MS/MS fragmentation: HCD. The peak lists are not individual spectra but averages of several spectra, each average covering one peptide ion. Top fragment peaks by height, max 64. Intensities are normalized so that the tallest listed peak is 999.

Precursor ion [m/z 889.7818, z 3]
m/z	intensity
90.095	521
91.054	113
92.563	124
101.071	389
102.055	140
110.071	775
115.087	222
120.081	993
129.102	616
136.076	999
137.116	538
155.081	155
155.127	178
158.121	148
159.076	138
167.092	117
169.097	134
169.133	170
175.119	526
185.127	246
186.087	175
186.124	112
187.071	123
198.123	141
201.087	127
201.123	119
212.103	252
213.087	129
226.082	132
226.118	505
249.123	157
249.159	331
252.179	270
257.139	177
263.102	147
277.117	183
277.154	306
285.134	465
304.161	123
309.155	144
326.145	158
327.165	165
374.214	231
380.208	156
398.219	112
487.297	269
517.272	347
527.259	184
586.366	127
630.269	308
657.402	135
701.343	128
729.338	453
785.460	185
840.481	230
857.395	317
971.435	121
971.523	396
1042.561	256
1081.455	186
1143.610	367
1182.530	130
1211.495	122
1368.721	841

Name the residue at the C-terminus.
R, arginine.

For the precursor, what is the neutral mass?
Neutral mass = 3 × (m/z − 1.00728) = 2666.324 Da.

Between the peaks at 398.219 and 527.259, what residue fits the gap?
The gap equals 129.040 and corresponds to glutamate (E), which has a residue mass of 129.043.

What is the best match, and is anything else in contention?
1. HFIECVQNQTVPQTAGEQAVLAQR [0.99]

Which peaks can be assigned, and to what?
Imm-Q at 101.07 | Imm-E at 102.06 | Imm-H at 110.07 | Imm-F at 120.08 | int(GE-CO) at 159.08 | y1+ at 175.12 | int(LA) at 185.13 | int(GE) at 187.07 | int(PQ-CO) at 198.12 | int(TV) at 201.12 | int(PQ) at 226.12 | a2+ at 257.14 | b2+ at 285.13 | int(PQT-H2O) at 309.16 | int(PQT) at 327.17 | y3+ at 374.21 | b3-H2O+ at 380.21 | b3+ at 398.22 | y4+ at 487.30 | b4+ at 527.26 | y5+ at 586.37 | b5+ at 630.27 | y6+ at 657.40 | a6+ at 701.34 | b6+ at 729.34 | y7+ at 785.46 | b7+ at 857.40 | b8+ at 971.44 | y9+ at 971.52 | y10+ at 1042.56 | y11+ at 1143.61 | b10-H2O+ at 1182.53 | y13+ at 1368.72

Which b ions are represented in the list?
b2, b3, b4, b5, b6, b7 and b8.

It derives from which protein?
Putative oxidoreductase YceM (yceM, P75931), residues 272 to 295.

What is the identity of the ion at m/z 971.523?
m/z 971.523 is due to y9+, that is, the last 9 residues (GEQAVLAQR), charge 1+.